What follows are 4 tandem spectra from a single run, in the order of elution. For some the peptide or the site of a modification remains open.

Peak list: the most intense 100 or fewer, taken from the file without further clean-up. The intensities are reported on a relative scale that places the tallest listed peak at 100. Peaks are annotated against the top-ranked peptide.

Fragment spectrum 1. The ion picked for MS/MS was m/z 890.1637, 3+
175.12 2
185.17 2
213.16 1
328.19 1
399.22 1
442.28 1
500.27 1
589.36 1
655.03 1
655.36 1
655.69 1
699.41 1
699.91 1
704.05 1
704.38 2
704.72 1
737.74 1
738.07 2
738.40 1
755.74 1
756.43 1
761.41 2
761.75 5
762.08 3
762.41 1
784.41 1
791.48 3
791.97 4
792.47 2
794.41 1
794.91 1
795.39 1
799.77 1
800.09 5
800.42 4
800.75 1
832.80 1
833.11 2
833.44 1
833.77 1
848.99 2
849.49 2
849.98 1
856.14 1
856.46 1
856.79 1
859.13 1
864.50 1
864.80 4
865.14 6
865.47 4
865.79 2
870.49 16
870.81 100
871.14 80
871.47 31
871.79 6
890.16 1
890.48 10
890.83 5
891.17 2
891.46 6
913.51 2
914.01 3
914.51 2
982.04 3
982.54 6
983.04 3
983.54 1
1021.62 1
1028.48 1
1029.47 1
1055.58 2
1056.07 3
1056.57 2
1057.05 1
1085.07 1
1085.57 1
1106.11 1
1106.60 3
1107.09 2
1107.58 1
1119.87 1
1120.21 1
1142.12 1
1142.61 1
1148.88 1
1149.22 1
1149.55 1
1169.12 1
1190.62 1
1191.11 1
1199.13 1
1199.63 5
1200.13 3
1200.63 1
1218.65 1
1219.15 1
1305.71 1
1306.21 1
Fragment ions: no assignments
First choice: unknown

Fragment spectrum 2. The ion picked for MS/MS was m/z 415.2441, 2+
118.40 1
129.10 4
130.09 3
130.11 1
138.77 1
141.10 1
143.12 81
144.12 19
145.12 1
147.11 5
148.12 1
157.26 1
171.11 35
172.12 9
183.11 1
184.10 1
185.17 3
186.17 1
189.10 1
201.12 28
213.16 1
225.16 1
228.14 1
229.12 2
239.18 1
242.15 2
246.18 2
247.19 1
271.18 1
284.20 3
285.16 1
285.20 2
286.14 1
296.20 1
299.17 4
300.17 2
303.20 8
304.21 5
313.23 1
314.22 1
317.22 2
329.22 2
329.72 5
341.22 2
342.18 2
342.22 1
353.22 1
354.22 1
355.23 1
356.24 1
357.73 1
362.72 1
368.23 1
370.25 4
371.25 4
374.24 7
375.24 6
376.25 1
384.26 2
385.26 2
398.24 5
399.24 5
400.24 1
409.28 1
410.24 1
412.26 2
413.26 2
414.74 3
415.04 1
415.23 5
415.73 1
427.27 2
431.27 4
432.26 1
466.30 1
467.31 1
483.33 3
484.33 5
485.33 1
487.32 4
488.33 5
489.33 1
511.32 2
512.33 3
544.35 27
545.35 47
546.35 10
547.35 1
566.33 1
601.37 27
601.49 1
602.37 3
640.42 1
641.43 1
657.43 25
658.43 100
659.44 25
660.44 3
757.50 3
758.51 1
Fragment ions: no assignments
First choice: no confident match

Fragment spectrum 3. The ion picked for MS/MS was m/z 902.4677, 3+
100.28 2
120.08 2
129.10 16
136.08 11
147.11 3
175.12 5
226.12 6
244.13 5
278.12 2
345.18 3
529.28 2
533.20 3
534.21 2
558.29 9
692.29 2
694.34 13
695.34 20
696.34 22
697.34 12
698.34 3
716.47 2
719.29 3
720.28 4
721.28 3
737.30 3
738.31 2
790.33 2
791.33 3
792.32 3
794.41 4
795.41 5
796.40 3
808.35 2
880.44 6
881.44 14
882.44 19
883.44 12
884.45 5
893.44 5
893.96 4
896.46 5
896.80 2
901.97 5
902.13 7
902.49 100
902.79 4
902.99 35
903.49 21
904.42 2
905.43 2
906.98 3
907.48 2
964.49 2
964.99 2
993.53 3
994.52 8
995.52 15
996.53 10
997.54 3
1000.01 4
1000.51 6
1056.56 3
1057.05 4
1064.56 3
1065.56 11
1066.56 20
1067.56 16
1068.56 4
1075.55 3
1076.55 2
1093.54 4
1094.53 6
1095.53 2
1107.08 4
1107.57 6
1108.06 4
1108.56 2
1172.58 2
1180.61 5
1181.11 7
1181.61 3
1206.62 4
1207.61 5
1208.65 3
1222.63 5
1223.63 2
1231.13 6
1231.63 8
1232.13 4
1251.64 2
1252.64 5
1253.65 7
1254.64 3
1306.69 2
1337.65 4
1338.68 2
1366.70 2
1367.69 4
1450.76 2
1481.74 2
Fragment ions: no assignments
First choice: none found
Seems to contain ions of: DKTFTIADYAKLDFDEDSGKIALK, 3+, precursor 902.13. Ions: y1 147.11, b2 244.13, b3 345.18, y7 716.47, y11 1222.63, b11 1254.64, y12 1337.65

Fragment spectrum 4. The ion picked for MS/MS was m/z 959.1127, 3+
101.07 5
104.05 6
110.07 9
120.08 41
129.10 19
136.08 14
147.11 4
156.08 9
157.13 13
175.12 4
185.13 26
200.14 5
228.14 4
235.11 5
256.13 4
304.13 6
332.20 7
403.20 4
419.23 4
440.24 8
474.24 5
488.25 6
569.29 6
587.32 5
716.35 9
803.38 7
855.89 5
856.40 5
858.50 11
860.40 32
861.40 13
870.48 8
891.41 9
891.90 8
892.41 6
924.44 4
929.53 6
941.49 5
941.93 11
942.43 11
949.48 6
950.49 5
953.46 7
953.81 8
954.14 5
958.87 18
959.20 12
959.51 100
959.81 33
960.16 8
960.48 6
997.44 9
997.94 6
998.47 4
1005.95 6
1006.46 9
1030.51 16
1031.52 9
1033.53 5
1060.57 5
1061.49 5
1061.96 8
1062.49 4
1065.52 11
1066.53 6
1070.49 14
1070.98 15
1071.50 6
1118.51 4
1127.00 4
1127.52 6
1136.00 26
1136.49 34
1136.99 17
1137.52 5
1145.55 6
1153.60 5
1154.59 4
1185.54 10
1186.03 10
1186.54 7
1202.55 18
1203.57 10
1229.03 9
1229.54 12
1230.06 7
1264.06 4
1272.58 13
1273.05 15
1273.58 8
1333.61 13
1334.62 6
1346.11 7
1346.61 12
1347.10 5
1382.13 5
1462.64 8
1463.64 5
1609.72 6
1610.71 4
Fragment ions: no assignments
First choice: no reliable match

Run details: Species in the dataset: Nitratidesulfovibrio vulgaris str. Hildenborough and Methanococcus maripaludis S2. Sample conditions: treatment: monoculture; material: whole cells; medium: CCMA medium, anaerobic, 37 °C; time: stationary phase. Cleavage enzyme: trypsin. Fragmentation was carried out by HCD, with Orbitrap Exploris 480 as the instrument.